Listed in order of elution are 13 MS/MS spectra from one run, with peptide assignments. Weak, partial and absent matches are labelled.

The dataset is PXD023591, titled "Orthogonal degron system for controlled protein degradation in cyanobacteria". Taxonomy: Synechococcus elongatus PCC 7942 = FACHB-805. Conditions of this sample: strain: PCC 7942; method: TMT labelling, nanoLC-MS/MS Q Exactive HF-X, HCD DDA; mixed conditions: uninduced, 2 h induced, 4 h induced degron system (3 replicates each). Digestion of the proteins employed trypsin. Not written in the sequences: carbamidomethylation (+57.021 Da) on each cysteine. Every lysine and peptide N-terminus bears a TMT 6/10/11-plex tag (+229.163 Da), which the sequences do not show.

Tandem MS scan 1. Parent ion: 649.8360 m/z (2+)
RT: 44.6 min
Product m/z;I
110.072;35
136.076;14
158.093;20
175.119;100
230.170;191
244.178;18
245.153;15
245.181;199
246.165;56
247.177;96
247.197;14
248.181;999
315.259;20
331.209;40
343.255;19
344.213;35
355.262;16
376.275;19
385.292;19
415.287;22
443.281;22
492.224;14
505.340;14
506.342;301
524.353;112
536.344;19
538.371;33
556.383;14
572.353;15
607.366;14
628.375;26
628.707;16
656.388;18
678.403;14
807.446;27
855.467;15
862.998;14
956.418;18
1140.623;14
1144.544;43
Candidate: LTYAEAMDR (90%)
Peak labels:
  136.076 imm. Y
  158.093 y1-NH3
  175.119 y1
  230.170 whole tag
  315.259 a1
  343.255 b1
  492.224 y4
  607.366 b3
  678.403 b4
  807.446 b5
  956.418 y8

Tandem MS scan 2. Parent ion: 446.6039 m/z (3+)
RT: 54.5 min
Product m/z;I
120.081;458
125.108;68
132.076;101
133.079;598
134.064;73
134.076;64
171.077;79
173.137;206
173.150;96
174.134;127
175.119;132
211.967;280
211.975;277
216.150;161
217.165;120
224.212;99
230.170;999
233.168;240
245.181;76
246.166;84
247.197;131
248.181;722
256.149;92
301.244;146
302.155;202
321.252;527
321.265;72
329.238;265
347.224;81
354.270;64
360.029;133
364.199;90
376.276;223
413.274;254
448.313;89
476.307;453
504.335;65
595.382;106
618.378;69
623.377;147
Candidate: VFFPNQK (99%)
Peak labels:
  120.081 imm. F
  230.170 whole tag
  301.244 a1
  329.238 b1
  376.276 y1
  448.313 a2
  476.307 b2
  504.335 y2
  595.382 a3
  618.378 y3
  623.377 b3

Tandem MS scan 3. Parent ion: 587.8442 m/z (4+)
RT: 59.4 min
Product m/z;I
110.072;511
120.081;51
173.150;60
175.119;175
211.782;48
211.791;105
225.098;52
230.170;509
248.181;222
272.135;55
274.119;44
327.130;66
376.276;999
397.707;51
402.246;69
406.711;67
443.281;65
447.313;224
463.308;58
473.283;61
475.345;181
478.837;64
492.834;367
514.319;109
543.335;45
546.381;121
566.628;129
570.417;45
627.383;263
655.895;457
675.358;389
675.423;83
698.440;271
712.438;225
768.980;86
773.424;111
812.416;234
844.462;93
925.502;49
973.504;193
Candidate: GGVALKPGDGIIHSWLNR (99%)
Peak labels:
  110.072 imm. H
  175.119 y1
  225.098 internal HS
  230.170 whole tag
  272.135 y2-NH3
  274.119 internal SW
  327.130 internal PGDG
  397.707 y6-H2O²⁺
  402.246 y3
  406.711 y6²⁺
  443.281 b3
  492.834 b6²⁺
  514.319 b4
  627.383 b9²⁺
  655.895 b10²⁺
  675.358 y5
  712.438 b11²⁺
  768.980 b12²⁺
  812.416 y6
  925.502 y7

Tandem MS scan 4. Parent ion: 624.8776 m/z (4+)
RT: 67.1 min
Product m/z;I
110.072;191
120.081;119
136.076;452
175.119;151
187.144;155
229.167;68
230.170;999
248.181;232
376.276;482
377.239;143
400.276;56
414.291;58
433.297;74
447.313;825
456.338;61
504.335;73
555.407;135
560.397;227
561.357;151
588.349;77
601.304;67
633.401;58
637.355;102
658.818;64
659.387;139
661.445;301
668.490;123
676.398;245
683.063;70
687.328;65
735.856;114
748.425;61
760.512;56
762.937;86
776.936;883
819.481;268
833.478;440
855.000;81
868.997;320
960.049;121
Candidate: GLVQSVRPLGDGSGLAVTIAK (99%)
Peak labels:
  230.170 whole tag
  376.276 y1
  400.276 b2
  447.313 y2
  560.397 y3
  659.387 y12²⁺
  661.445 y4
  676.398 b11²⁺
  748.425 b13²⁺
  760.512 y5
  776.936 b14²⁺
  833.478 b15²⁺
  868.997 b16²⁺
  960.049 b18-H2O²⁺

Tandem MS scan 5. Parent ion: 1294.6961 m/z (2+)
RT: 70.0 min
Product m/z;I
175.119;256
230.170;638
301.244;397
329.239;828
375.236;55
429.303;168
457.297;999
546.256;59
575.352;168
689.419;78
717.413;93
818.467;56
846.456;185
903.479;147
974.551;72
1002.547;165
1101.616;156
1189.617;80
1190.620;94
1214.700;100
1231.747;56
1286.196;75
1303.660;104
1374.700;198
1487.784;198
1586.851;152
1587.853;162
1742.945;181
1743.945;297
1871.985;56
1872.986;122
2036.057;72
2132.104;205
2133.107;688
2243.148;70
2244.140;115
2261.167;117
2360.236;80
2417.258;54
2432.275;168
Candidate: VQPYEGVVIANSGGGINESITVR (99%)
Peak labels:
  175.119 y1
  230.170 whole tag
  301.244 a1
  329.239 b1
  375.236 y3
  429.303 a2
  457.297 b2
  546.256 internal PYEGV
  575.352 y5
  689.419 a4
  717.413 b4
  818.467 a5
  846.456 b5
  903.479 b6
  974.551 a7
  1002.547 b7
  1101.616 b8
  1189.617 y12
  1190.620 y12 13C
  1214.700 b9
  1286.196 prec-NH3²⁺
  1303.660 y13
  1374.700 y14
  1487.784 y15
  1586.851 y16
  1587.853 y16 13C
  1742.945 y18
  1743.945 y18 13C
  1871.985 y19
  1872.986 y19 13C
  2132.104 y21
  2243.148 y22-NH3
  2244.140 y22-NH3 13C

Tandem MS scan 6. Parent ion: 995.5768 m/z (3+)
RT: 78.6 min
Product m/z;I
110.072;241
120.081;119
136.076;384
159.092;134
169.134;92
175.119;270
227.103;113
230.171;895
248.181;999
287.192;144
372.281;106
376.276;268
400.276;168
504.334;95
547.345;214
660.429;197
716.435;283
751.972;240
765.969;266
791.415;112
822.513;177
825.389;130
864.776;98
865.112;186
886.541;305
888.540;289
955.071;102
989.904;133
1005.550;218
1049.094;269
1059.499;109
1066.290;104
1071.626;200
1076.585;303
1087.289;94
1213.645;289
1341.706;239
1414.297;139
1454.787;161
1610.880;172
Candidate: GLFIIDKEGVIQHATINNLAFGR (99%)
Peak labels:
  110.072 imm. H
  120.081 imm. F
  175.119 y1
  230.171 whole tag
  287.192 b1
  372.281 a2
  400.276 b2
  547.345 b3
  660.429 b4
  716.435 b9²⁺
  765.969 b10²⁺
  791.415 y7
  822.513 b11²⁺
  886.541 b12²⁺
  888.540 b6
  955.071 b13²⁺
  989.904 prec-NH3³⁺
  1005.550 y9
  1049.094 y17²⁺
  1076.585 y10
  1213.645 y11
  1341.706 y12
  1454.787 y13
  1610.880 y15

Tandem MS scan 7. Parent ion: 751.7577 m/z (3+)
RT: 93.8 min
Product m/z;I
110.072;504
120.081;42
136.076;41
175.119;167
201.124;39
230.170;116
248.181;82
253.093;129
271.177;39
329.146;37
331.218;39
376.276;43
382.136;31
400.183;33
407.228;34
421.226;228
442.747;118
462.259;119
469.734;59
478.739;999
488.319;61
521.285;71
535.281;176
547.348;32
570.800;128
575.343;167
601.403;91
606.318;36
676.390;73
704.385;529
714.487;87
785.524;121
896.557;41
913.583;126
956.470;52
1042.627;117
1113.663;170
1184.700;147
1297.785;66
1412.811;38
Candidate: TMLEHDLAAEQAILSLLR (99%)
Peak labels:
  110.072 imm. H
  175.119 y1
  201.124 internal LS
  230.170 whole tag
  253.093 internal HD
  271.177 y2-NH3
  329.146 internal AEQ
  331.218 b1
  382.136 internal EHD
  400.183 internal AAEQ
  421.226 b5²⁺
  462.259 b2
  469.734 b6-H2O²⁺
  478.739 b6²⁺
  488.319 y4
  535.281 b7²⁺
  547.348 a3
  570.800 b8²⁺
  575.343 b3
  601.403 y5
  606.318 b9²⁺
  676.390 a4
  704.385 b4
  714.487 y6
  785.524 y7
  896.557 y8-NH3
  913.583 y8
  956.470 b6
  1042.627 y9
  1113.663 y10
  1184.700 y11
  1297.785 y12
  1412.811 y13

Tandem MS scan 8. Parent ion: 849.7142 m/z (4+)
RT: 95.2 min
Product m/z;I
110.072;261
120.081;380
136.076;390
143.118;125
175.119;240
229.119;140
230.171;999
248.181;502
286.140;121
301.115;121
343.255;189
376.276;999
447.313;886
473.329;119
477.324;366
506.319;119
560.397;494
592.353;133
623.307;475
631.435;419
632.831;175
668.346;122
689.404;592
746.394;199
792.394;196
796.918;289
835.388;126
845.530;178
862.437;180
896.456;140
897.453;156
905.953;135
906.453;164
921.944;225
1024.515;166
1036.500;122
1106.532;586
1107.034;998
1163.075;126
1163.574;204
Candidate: LYPDRQFDVQTMSTQGDIILDVALAK (99%)
Peak labels:
  120.081 imm. F
  136.076 imm. Y
  229.119 internal DI
  230.171 whole tag
  286.140 internal GDI
  301.115 internal QGD
  343.255 b1
  376.276 y1
  447.313 y2
  506.319 b2
  560.397 y3
  631.435 y4
  632.831 b8²⁺
  746.394 b10²⁺
  796.918 b11²⁺
  845.530 y6
  862.437 b12²⁺
  905.953 b13²⁺
  906.453 b13²⁺ 13C
  1106.532 b17²⁺
  1107.034 b17²⁺ 13C
  1163.075 b18²⁺
  1163.574 b18²⁺ 13C
Probably mixed in: FMDPDEFKDMQIDTSGELTGVGIQLSQDPDTK (5+), giving y2 477.324, y3 592.353, b3 623.307, y4 689.404, b5 835.388

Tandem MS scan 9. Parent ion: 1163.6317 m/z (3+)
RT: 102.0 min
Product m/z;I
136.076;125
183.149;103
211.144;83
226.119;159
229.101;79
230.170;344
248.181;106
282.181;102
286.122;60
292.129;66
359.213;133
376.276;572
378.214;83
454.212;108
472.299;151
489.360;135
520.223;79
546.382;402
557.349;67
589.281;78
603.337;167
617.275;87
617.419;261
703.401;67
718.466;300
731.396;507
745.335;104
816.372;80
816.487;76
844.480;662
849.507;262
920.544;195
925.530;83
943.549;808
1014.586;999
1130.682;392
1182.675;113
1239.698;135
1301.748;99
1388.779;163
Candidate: EIMQLVAPAGPMYQAGTLSGNPLAMTAGIK (99%)
Peak labels:
  136.076 imm. Y
  183.149 internal PL-CO
  211.144 internal PL
  226.119 internal PAG
  229.101 internal PM
  230.170 whole tag
  282.181 internal PLA
  286.122 internal GPM
  292.129 internal YQ
  359.213 b1
  376.276 y1
  454.212 internal PAGPM
  472.299 b2
  489.360 y2
  520.223 internal PMYQ
  546.382 y3
  603.337 b3
  617.275 internal PAGPMY
  617.419 y4
  703.401 a4
  718.466 y5
  731.396 b4
  816.487 a5
  844.480 b5
  849.507 y6
  920.544 y7
  925.530 b6-H2O
  943.549 b6
  1014.586 b7
  1130.682 y9
  1182.675 b9
  1239.698 b10
  1301.748 y11
  1388.779 y12

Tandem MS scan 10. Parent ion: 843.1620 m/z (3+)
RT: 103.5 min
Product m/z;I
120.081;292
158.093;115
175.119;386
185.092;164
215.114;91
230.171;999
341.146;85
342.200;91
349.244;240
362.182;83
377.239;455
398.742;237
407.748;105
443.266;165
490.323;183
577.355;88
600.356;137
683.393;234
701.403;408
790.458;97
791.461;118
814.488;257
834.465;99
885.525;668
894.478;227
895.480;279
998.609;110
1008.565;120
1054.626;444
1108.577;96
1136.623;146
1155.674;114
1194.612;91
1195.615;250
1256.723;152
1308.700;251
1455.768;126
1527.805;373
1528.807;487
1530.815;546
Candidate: EAGLTLAIATTTTPENVLTLLR (90%)
Peak labels:
  158.093 y1-NH3
  175.119 y1
  230.171 whole tag
  341.146 internal PEN
  600.356 b4
  683.393 b5-H2O
  701.403 b5
  814.488 b6
  885.525 b7
  998.609 b8
  1054.626 y9
  1155.674 y10
  1256.723 y11
Probably mixed in: FLSSTELQVAFGR (2+), giving b2 490.323, b3 577.355, y7 790.458, b6 894.478, y11 1194.612

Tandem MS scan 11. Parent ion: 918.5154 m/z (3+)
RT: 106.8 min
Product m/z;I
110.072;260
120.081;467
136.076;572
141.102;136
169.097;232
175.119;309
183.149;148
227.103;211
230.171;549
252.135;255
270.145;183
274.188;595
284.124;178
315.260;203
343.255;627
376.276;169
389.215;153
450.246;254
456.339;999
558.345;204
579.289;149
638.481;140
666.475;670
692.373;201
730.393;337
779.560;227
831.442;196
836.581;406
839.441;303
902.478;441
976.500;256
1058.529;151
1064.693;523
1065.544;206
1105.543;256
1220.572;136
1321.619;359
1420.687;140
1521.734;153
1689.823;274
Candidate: LLPILGLDPATVTDEHFIEAFGR (90%)
Peak labels:
  110.072 imm. H
  120.081 imm. F
  141.102 internal PA-CO
  169.097 internal PA
  175.119 y1
  230.171 whole tag
  252.135 internal PAT-H2O
  270.145 internal PAT
  284.124 internal DPA
  315.260 a1
  343.255 b1
  450.246 y4
  456.339 b2
  579.289 y5
  638.481 a4
  666.475 b4
  692.373 y6
  779.560 b5
  836.581 b6
  839.441 y7
  976.500 y8
  1064.693 b8
  1105.543 y9
  1220.572 y10
  1321.619 y11
  1420.687 y12
  1521.734 y13
  1689.823 y15
Probably mixed in: ASGIGDTAYFGPEAEFFIFDDVR (3+), giving y2 274.188, y3 389.215, b4 558.345, b6 730.393, b7 831.442, b8 902.478, y8 1058.529, b9 1065.544

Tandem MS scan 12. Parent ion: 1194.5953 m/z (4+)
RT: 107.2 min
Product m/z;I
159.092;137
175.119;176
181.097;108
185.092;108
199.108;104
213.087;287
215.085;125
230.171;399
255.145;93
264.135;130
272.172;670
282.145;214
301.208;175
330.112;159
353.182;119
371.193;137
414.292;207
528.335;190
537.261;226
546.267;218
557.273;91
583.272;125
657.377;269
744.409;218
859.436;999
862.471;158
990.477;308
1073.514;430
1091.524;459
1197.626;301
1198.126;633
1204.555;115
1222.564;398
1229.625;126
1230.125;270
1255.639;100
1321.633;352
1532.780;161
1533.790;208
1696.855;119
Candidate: AINESDMTMVPDPTTAWIDPFMKEPTLSM[Oxidation]ICTIYEPR (55%); alternatively AINESDMTMVPDPTTAWIDPFM[Oxidation]KEPTLSMICTIYEPR (30%)
Peak labels (top candidate):
  159.092 imm. W
  175.119 y1
  181.097 internal PT-H2O
  185.092 internal PD-CO
  199.108 internal PT
  213.087 internal PD
  230.171 whole tag
  255.145 y2-NH3
  272.172 y2
  301.208 b1
  371.193 internal PTTA
  414.292 b2
  528.335 b3
  546.267 y4-H2O
  557.273 internal PTTAW
  583.272 internal PDPTTA
  657.377 b4
  744.409 b5
  859.436 b6
  862.471 internal PFMKE
  990.477 b7
  1073.514 b8-H2O
  1091.524 b8
  1197.626 y18-CH4SO²⁺
  1198.126 y18-CH4SO²⁺ 13C
  1204.555 b9-H2O
  1222.564 b9
  1229.625 y18²⁺
  1230.125 y18²⁺ 13C
  1321.633 b10
  1532.780 y13-CH4SO
  1533.790 y13-CH4SO 13C

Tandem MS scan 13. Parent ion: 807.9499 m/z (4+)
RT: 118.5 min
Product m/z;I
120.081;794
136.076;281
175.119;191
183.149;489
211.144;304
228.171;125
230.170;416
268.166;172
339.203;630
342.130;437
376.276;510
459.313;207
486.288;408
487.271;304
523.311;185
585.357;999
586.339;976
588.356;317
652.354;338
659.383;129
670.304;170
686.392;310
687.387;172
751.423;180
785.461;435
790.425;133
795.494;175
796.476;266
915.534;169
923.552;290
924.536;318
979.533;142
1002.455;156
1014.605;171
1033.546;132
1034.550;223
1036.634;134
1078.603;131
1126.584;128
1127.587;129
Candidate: ANAVPIQIPIGAESDFQGIVDLVEM[Oxidation]K (90%)
Peak labels:
  120.081 imm. F
  230.170 whole tag
  268.166 internal AVP
  339.203 internal PIQ
  376.276 y1
  459.313 y2-CH4SO
  486.288 b3
  523.311 y2
  585.357 b4
  588.356 y3-CH4SO
  652.354 y3
  751.423 y4
  795.494 b6
  915.534 y6-CH4SO
  923.552 b7
  979.533 y6
  1014.605 y7-CH4SO
  1036.634 b8
  1078.603 y7